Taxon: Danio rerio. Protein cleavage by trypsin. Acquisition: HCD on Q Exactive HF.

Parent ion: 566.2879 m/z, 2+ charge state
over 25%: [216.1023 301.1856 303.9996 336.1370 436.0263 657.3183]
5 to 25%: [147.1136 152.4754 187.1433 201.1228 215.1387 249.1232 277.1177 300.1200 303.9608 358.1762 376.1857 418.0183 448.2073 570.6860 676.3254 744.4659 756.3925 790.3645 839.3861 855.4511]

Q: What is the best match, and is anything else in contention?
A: EFVVPSGDPGK (almost certain)

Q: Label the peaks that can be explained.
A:
  147.1136 y1
  249.1232 a2
  277.1177 b2
  301.1856 y3
  358.1762 b3-18
  376.1857 b3
  657.3183 y7
  756.3925 y8
  855.4511 y9

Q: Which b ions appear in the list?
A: b2 and b3.

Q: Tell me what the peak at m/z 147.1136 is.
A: The ion observed at m/z 147.1136 is y1. It represents the last residue (K), charge 1+.

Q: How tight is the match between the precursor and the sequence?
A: +0.4 ppm, based on a calculated m/z of 566.2877.

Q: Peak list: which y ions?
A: y1, y3, y7, y8 and y9.